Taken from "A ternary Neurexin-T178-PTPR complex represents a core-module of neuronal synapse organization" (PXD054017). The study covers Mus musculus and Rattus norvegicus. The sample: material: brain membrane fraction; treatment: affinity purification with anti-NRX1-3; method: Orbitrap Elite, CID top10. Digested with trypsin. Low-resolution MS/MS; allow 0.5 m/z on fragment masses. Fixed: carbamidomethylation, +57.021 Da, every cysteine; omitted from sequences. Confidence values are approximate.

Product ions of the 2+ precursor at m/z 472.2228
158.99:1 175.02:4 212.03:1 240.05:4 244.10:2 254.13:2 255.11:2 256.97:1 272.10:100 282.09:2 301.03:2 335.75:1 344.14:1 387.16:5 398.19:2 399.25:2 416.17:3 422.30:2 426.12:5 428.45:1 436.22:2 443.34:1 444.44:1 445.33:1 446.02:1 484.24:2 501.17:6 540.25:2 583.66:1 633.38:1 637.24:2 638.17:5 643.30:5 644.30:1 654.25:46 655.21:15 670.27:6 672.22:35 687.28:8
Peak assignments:
| m/z | ion |
|---|---|
| 175.02 | y(1) +R |
| 272.10 | y(2) +P |
| 387.16 | y(3) +D |
| 501.17 | y(4) +N |
| 687.28 | y(5) +W |
| 672.22 | b(5) |
| 254.13 | y(2)-H2O |
| 484.24 | y(4)-NH3 |
| 670.27 | y(5)-NH3 |
| 240.05 | b(2)-NH3 |
| 426.12 | b(3)-NH3 |
| 654.25 | b(5)-H2O |
Top candidate: QQWNDPR (almost certain)
Formula: C40H58N14O13
Calculated monoisotopic mass: 942.4308 Da
Explained intensity: 78%
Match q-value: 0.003
Precursor neutral mass: 942.431 Da
Residues the ladder does not order: none